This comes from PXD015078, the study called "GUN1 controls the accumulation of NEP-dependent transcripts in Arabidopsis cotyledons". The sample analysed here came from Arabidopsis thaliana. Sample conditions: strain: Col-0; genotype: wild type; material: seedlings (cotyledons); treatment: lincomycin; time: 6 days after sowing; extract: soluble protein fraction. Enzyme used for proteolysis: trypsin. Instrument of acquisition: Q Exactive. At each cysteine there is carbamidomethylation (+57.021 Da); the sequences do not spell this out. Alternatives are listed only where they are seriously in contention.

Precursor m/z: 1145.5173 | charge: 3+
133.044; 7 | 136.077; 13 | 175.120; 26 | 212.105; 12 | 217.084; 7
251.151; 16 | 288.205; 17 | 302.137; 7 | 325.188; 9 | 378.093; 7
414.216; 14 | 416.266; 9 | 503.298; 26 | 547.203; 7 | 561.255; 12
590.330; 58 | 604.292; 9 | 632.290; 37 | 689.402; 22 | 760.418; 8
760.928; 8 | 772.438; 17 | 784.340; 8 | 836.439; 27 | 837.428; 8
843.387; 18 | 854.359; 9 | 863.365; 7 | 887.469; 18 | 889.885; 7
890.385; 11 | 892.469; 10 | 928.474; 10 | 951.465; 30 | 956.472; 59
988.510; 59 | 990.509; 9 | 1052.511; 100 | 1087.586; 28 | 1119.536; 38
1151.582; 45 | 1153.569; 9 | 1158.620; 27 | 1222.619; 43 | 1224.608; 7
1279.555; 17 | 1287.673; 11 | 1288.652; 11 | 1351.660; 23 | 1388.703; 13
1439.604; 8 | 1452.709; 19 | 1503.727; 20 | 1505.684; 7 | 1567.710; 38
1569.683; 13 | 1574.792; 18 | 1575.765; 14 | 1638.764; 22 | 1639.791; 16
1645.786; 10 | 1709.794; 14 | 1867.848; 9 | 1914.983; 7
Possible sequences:
#1 IHYM[Oxidation]APNIYCCGAGTAADTEAVTDM[Oxidation]VSSQLR, 99%
Elemental formula: C142H224N40O51S4
Error: +7.4 ppm
Explained intensity: 81%
Bond coverage: 25 of 30
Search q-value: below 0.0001
Measured neutral mass: 3433.530 Da
Residues whose order the peaks leave open: I1-H2, P6-N7, G12-A13, G14-T15, A17-D18
Explained peaks:
133.044; 7 "immonium C(cam)" | 136.077; 13 "immonium Y" | 175.120; 26 "y1" | 212.105; 12 "int. PN" | 217.084; 7 "int. DT"
251.151; 16 "b2" | 288.205; 17 "y2" | 302.137; 7 "int. TEA" | 325.188; 9 "int. PNI" | 378.093; 7 "int. CCG"
414.216; 14 "b3" | 416.266; 9 "y3" | 503.298; 26 "y4" | 547.203; 7 "?" | 561.255; 12 "b4"
590.330; 58 "y5" | 604.292; 9 "a5" | 632.290; 37 "b5" | 689.402; 22 "y6" | 760.418; 8 "?"
760.928; 8 "?" | 772.438; 17 "y7-CH4SO" | 784.340; 8 "b13 2+" | 836.439; 27 "y7" | 837.428; 8 "?"
843.387; 18 "b7" | 854.359; 9 "b15-H2O 2+" | 863.365; 7 "b15 2+" | 887.469; 18 "y8-CH4SO" | 889.885; 7 "b16-H2O 2+"
890.385; 11 "b16-NH3 2+" | 892.469; 10 "b8-CH4SO" | 928.474; 10 "a8" | 951.465; 30 "y8" | 956.472; 59 "b8"
988.510; 59 "y9-CH4SO" | 990.509; 9 "?" | 1052.511; 100 "y9" | 1087.586; 28 "y10-CH4SO" | 1119.536; 38 "b9"
1151.582; 45 "y10" | 1153.569; 9 "?" | 1158.620; 27 "y11-CH4SO" | 1222.619; 43 "y11" | 1224.608; 7 "?"
1279.555; 17 "b10" | 1287.673; 11 "?" | 1288.652; 11 "?" | 1351.660; 23 "y12" | 1388.703; 13 "y13-CH4SO"
1439.604; 8 "b11" | 1452.709; 19 "y13" | 1503.727; 20 "?" | 1505.684; 7 "?" | 1567.710; 38 "?"
1569.683; 13 "?" | 1574.792; 18 "?" | 1575.765; 14 "?" | 1638.764; 22 "y15" | 1639.791; 16 "?"
1645.786; 10 "?" | 1709.794; 14 "y16" | 1867.848; 9 "?" | 1914.983; 7 "?"